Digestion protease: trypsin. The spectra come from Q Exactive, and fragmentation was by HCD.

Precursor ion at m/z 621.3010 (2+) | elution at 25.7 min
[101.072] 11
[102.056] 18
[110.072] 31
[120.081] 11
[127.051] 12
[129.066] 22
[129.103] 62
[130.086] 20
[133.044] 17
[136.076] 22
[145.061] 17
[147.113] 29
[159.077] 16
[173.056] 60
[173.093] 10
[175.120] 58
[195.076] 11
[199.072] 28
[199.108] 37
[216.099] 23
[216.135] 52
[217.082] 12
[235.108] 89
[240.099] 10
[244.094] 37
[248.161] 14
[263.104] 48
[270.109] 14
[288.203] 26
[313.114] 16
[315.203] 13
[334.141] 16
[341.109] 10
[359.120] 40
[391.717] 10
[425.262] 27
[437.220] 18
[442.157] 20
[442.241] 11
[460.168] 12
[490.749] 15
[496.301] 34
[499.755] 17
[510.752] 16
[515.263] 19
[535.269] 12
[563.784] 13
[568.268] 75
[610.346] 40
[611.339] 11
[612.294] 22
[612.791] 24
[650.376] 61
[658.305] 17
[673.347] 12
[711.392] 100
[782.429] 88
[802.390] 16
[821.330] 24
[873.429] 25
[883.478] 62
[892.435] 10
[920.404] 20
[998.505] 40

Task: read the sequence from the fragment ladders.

For the precursor at m/z 621.3010 in charge state 2+, the neutral mass is 1240.587 Da.

y series (read from the C-terminus; start 19.018, water plus a proton):
y1 175.120: +156.102 = R
y2 288.203: +113.083 = L/I
y3 425.262: +137.059 = H
y4 496.301: +71.039 = A
y5 610.346: +114.045 = N
y6 711.392: +101.046 = T
y7 782.429: +71.037 = A
y8 883.478: +101.049 = T
y9 998.505: +115.027 = D
Remaining mass between the last y ion and MH+: 243.09 = a gap consistent with D + Q, or E + N, or G + W

b series (read from the N-terminus; start 1.007, a proton):
b2 173.056: +172.049 = a gap consistent with D + G
b3 244.094: +71.038 = A
b4 359.120: +115.026 = D
b5 460.168: +101.048 = T

Partial sequence: (172.049 Da)ADTATNAHLR. I and L are not distinguished.

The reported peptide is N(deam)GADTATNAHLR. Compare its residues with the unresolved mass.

N(deam)G accounts for the 172.049 gap (calc. 172.048).
Whole peptide: calculated 1240.580 Da, measured 1240.587.

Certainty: 99%
Annotation: y1+ = 175.12, y2+ = 288.20, y3+ = 425.26, y4+ = 496.30, y5+ = 610.35, y6+ = 711.39, y7+ = 782.43, y7++ = 391.72, y8+ = 883.48, y8++ = 442.24, y9+ = 998.51, y9++ = 499.76, y10++ = 535.27, y11++ = 563.78, b2+ = 173.06, b3+ = 244.09, b4+ = 359.12, b5+ = 460.17, y9-H2O++ = 490.75, b4-H2O+ = 341.11, b5-H2O+ = 442.16, a2+ = 145.06, a3+ = 216.10, precursor-H2O++ = 612.29, precursor-NH3++ = 612.79, int. GA-CO = 101.07, int. GA = 129.07, int. TA = 173.09, int. DT-H2O = 199.07, int. DT = 217.08, immonium H = 110.07